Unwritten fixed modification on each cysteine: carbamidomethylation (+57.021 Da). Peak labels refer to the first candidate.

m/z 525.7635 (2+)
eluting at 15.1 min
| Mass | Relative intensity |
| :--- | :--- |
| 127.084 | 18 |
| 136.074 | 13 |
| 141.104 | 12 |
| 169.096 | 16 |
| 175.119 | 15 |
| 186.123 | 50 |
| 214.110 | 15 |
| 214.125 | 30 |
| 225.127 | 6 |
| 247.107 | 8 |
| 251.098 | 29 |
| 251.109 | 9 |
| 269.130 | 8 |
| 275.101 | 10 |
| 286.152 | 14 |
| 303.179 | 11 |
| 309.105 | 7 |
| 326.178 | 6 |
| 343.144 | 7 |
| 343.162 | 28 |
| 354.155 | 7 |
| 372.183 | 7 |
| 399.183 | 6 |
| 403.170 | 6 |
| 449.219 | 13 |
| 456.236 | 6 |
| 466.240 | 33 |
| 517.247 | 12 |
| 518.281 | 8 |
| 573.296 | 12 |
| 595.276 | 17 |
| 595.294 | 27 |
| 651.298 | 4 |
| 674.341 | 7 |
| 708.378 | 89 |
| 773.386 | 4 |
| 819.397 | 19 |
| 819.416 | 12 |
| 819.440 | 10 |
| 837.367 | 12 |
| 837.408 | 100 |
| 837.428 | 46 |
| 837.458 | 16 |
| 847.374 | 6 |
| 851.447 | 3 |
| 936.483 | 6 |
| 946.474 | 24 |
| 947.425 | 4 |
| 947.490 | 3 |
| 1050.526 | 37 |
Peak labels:
* 136.074 = immonium Y
* 175.119 = y1
* 186.123 = a2
* 286.152 = y2-NH3
* 303.179 = y2
* 343.162 = b3
* 449.219 = y3-NH3
* 456.236 = b4
* 466.240 = y3
* 517.247 = precursor-NH3^2
* 595.276 = y4
* 708.378 = y5
* 819.397 = y6-H2O
* 837.408 = y6
* 936.483 = y7
* 1050.526 = precursor
Top candidate: NVEIEYQR
Estimated confidence: near certain
Competing matches: none close
Modified residues: none | Molecular formula: C45H71N13O16 | Theoretical neutral mass: 1049.5142 Da | Error: -1.6 ppm | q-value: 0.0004 | Precursor neutral mass: 1049.512 Da | Stretches of unproven order: none

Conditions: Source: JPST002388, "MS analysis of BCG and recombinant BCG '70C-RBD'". Sample conditions: organism: Mycobacterium bovis BCG; medium: Sauton medium; extract: SDS-PAGE gel band, in-gel trypsin digest. Proteins were digested with trypsin. Acquired on TripleTOF 5600.